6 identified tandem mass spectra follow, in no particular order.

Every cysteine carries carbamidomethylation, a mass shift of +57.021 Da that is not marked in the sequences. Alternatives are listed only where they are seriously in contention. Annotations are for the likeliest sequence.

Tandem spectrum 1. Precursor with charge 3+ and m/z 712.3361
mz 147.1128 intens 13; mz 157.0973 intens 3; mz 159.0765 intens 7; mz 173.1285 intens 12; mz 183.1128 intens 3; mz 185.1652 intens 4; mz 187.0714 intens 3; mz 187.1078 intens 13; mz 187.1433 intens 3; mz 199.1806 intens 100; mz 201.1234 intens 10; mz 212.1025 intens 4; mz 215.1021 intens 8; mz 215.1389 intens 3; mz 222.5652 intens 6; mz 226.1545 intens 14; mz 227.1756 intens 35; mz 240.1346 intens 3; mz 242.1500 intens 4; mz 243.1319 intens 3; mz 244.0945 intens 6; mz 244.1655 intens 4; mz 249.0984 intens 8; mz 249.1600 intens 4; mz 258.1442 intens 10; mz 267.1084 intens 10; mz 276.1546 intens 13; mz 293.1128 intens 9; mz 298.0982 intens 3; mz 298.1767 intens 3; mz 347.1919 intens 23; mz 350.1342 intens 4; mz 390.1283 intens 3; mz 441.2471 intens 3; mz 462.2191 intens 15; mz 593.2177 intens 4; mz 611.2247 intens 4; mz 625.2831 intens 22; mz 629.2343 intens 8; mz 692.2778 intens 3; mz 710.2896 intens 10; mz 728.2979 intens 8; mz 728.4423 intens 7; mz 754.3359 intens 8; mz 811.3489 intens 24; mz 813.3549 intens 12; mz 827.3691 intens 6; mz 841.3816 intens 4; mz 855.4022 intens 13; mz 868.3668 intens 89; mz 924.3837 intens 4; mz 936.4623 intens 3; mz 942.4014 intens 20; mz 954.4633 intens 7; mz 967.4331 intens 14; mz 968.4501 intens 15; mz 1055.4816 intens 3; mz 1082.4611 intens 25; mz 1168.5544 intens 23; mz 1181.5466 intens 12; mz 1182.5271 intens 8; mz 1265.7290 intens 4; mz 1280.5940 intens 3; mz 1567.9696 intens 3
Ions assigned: 147.11 is y_1 +K, 276.15 is y_2 +E, 347.19 is y_3 +A, 462.22 is y_4 +D, 625.28 is y_5 +Y, 811.35 is y_7 +GE, 868.37 is y_8 +G, 967.43 is y_9 +V, 1082.46 is y_10 +D, 1280.59 is y_12 +VV, 227.18 is b_2 +LL, 855.40 is b_7, 954.46 is b_8 +V, 1168.55 is b_10 +VD, 258.14 is y_2-H2O, 936.46 is b_8-H2O, 199.18 is a_2, 157.10 is internal-VG, 159.08 is internal-GE-CO, 173.13 is internal-TV-CO, 183.11 is internal-TV-H2O, 187.07 is internal-GE, 187.11 is internal-VD-CO, 201.12 is internal-TV, 215.10 is internal-VD, 215.14 is internal-LE-CO, 243.13 is internal-LE, 244.09 is internal-GGE, 293.11 is internal-EY, 298.10 is internal-CH, 350.13 is internal-GEY
Peptide: LLETCHTVVDVGGEYDAEK
Conf.: 0.99
Backbone bonds with an ion: 12 of 18 | Order taken from the database: E3-T7, G13-E14

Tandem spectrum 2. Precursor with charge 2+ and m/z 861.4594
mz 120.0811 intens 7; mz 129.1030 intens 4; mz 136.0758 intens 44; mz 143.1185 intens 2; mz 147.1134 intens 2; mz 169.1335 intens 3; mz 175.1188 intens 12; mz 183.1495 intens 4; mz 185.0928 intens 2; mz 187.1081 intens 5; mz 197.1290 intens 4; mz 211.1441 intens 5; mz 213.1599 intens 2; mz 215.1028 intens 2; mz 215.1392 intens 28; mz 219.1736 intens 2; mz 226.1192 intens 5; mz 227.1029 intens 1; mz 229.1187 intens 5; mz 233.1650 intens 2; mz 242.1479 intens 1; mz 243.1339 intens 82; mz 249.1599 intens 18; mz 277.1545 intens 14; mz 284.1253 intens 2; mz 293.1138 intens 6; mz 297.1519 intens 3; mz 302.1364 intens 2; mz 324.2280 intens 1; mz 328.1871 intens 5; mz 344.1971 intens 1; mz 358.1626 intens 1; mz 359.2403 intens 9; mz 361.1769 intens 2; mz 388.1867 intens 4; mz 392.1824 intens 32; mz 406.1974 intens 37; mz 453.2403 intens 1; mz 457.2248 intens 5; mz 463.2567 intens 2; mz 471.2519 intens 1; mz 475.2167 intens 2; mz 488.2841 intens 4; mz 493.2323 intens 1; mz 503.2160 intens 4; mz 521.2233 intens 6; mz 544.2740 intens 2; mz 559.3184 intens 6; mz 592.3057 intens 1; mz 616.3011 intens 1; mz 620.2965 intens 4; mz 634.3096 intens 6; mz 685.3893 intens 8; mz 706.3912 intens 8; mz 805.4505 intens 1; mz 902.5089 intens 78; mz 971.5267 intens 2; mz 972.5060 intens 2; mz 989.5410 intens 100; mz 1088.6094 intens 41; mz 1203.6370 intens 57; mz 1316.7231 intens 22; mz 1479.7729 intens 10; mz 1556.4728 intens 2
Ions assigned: 175.12 is y_1 +R, 359.24 is y_3 +AI, 488.28 is y_4 +E, 559.32 is y_5 +A, 706.39 is y_6 +F, 805.45 is y_7 +V, 902.51 is y_8 +P, 989.54 is y_9 +S, 1088.61 is y_10 +V, 1203.64 is y_11 +D, 1316.72 is y_12 +L, 1479.77 is y_13 +Y, 243.13 is b_2 +LE, 406.20 is b_3 +Y, 634.31 is b_5 +LD, 471.25 is y_4-NH3, 971.53 is y_9-H2O, 972.51 is y_9-NH3, 388.19 is b_3-H2O, 616.30 is b_5-H2O, 215.14 is a_2, 169.13 is internal-PV-CO, 185.09 is internal-SP, 187.11 is internal-VS, 197.13 is internal-PV, 215.10 is internal-DV, 229.12 is internal-LD, 249.16 is internal-YL-CO, 277.15 is internal-YL, 284.13 is internal-DVS-H2O, 293.11 is internal-EY, 302.14 is internal-DVS, 328.19 is internal-LDV, 344.20 is internal-PVF, 392.18 is internal-YLD, 521.22 is internal-EYLD, 544.27 is internal-PVFAE, 120.08 is imm F, 136.08 is imm Y
Peptide: LEYLDVSPVFAEAIR
Conf.: 0.99
Backbone bonds with an ion: 12 of 14 | Order taken from the database: L1-E2, A13-I14

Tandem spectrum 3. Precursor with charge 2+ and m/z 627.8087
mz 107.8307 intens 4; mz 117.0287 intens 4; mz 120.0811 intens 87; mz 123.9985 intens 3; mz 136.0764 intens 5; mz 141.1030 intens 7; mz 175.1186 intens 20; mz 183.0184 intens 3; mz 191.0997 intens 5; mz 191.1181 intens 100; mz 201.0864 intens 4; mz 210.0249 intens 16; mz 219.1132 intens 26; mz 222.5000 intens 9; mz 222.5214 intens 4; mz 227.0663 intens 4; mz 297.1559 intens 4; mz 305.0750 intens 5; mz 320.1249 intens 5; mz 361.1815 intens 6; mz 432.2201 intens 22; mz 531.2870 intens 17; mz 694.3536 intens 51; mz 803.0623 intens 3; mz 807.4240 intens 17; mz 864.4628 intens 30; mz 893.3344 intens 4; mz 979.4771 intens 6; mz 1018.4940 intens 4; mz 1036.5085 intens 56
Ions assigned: 175.12 is y_1 +R, 361.18 is y_3 +GE, 432.22 is y_4 +A, 531.29 is y_5 +V, 694.35 is y_6 +Y, 807.42 is y_7 +L, 864.46 is y_8 +G, 979.48 is y_9 +D, 1036.51 is y_10 +G, 219.11 is b_2 +AF, 1018.49 is y_10-H2O, 191.12 is a_2, 320.12 is internal-FGD, 120.08 is imm F, 136.08 is imm Y
Peptide: AFGDGLYVAGER
Conf.: 0.99
Backbone bonds with an ion: 9 of 11 | Protein: Profilin (BJF96_g202, A0A444S5Q3) | Order taken from the database: A1-F2, G10-E11

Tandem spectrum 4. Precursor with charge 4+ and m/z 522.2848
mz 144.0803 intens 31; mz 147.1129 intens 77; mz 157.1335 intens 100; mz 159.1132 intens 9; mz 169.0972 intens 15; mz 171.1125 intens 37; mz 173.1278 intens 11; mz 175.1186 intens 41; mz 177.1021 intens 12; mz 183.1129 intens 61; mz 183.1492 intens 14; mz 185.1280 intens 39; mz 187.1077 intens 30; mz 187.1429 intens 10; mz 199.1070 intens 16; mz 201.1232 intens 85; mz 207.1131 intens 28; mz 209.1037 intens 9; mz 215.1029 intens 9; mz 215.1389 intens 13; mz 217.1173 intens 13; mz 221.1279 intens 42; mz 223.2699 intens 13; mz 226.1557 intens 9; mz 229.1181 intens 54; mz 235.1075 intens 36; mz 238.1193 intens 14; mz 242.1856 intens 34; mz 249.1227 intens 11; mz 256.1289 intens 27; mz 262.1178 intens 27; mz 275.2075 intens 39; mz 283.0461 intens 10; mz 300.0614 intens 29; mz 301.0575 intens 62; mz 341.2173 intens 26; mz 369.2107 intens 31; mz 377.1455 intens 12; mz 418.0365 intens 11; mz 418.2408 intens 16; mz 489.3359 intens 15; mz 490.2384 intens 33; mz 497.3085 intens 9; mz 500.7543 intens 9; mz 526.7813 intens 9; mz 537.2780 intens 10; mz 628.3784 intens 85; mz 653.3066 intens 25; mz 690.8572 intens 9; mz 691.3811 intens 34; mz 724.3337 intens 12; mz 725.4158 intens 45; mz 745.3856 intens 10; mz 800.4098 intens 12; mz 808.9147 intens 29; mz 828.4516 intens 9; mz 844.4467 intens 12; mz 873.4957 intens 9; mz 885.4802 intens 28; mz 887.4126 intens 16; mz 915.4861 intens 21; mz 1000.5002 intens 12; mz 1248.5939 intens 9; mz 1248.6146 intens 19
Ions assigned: 147.11 is y_1 +K, 275.21 is y_2 +K, 489.34 is y_4 +TL, 828.45 is y_7 +HSD, 885.48 is y_8 +G, 1000.50 is y_9 +D, 500.75 is y_9^2, 1248.61 is y_11 +TF, 808.91 is y_15^2, 229.12 is b_2 +LD, 725.42 is b_7, 800.41 is y_15-NH3^2, 201.12 is a_2, 238.12 is internal-PTG-H2O, 256.13 is internal-PTG, 369.21 is internal-PTGL
Peptide: LDLKPTGLTFDGHSDTLKK
Conf.: 0.99
Backbone bonds with an ion: 10 of 18 | Protein: CS domain-containing protein (BJF96_g276, A0A2J8CMA8) | Order taken from the database: L1-D2, L3-K4, P5-G7, T9-F10, H13-D15, T16-L17

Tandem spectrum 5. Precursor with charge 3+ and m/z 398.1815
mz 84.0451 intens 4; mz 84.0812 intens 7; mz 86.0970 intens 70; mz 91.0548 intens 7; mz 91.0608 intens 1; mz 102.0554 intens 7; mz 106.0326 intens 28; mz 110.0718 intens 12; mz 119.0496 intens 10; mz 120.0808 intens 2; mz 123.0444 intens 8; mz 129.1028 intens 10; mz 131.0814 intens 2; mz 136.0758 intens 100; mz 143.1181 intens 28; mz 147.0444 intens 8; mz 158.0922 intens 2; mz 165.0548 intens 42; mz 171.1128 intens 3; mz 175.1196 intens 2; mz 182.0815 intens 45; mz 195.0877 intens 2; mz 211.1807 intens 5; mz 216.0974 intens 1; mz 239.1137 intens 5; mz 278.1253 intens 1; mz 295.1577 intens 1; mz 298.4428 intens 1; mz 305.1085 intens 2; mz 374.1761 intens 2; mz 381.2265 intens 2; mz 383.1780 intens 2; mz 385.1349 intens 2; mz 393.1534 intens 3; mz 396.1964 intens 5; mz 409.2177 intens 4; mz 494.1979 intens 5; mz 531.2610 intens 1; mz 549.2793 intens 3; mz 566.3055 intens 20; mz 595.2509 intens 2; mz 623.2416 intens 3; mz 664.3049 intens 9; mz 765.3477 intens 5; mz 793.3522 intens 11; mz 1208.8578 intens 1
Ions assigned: 175.12 is y_1 +R, 549.28 is y_4 +YNP, 664.30 is y_5 +D, 765.35 is y_6 +T, 383.18 is y_6^2, 158.09 is y_1-NH3, 374.18 is y_6-H2O^2, 136.08 is imm Y
Peptide: YYTTDYNPR
Conf.: 0.95
Backbone bonds with an ion: 4 of 8 | Order taken from the database: Y1-T3, Y6-P8

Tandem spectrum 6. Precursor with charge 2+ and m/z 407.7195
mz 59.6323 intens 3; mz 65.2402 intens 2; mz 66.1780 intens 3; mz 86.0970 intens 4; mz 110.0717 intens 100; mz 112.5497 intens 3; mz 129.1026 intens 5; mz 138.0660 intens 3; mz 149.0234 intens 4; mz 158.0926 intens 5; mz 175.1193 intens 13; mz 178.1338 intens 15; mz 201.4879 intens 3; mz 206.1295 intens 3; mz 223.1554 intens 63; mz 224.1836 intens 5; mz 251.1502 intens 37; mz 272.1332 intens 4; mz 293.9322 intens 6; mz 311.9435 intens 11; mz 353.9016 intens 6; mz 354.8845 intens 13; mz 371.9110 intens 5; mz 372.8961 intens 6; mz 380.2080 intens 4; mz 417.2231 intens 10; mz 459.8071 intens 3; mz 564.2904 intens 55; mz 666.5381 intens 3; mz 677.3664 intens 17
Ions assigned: 175.12 is y_1 +R, 417.22 is y_4 +GAN, 564.29 is y_5 +F, 677.37 is y_6 +L, 251.15 is b_2 +HL, 158.09 is y_1-NH3, 272.13 is y_2-NH3, 380.21 is b_3-H2O, 223.16 is a_2, 86.10 is imm L/I, 110.07 is imm H
Peptide: HLFGANR
Conf.: 0.99
Backbone bonds with an ion: 4 of 6 | Protein: RFX-type winged-helix domain-containing protein (BJF96_g1402, A0A2J8E2X3) | Order taken from the database: G4-N6

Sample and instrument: Organism(s): Verticillium dahliae JR2. Mycelium grown 5 days in potato dextrose medium; protein extraction, GFP-Trap agarose pull-down, chloroform-methanol extraction, trypsin digest with RapiGest, StageTip cleanup; nanoLC-MS/MS on Q Exactive HF (HCD), MaxQuant/Perseus label-free analysis. The proteins had been digested by trypsin. Source instrument: Q Exactive HF. Charge deconvolution was applied to those fragments whose charge was readable.